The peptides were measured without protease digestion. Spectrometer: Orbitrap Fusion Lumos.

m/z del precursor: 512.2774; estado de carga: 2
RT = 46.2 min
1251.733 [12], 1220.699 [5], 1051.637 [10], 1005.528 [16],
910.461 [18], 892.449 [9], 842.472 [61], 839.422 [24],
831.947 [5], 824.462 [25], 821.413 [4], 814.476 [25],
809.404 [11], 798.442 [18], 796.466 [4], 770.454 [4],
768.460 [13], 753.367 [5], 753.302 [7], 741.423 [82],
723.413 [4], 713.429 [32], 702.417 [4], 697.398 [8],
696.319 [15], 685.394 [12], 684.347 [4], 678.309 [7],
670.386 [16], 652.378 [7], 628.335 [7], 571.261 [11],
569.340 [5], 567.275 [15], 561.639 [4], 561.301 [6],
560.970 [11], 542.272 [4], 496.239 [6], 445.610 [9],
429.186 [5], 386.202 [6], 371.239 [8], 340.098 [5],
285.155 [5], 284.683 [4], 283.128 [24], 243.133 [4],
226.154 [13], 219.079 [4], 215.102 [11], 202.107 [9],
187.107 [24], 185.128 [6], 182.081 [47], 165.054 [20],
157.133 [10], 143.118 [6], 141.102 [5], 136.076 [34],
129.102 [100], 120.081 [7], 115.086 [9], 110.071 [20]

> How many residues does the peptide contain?
9 residues.

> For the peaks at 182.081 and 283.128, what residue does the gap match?
The peaks are 101.047 apart, matching threonine (T) with residue mass 101.048.

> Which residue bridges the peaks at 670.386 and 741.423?
Observed difference: 71.037. Matching residue: alanine (A). Residue mass: 71.037.

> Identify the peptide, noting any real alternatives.
LAIRDTATY
Posterior probability: 99%

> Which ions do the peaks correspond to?
182.081 [y1 +Y], 283.128 [y2 +T], 839.422 [y7], 910.461 [y8 +A], 185.128 [b2 +LA], 569.340 [b5 +IRD], 670.386 [b6 +T], 741.423 [b7 +A], 842.472 [b8 +T], 821.413 [y7-H2O], 892.449 [y8-H2O], 652.378 [b6-H2O], 723.413 [b7-H2O], 824.462 [b8-H2O], 157.133 [a2], 713.429 [a7], 814.476 [a8], 136.076 [imm. Y]

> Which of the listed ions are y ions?
y1, y2, y7 and y8.

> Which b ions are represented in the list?
b2, b5, b6, b7 and b8.

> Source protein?
Sodium/hydrogen exchanger 6 (SLC9A6, Q92581, Homo sapiens), residues 497 to 505.

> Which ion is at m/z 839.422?
Peak at m/z 839.422, assigned y7: the last 7 residues (IRDTATY), charge 1+.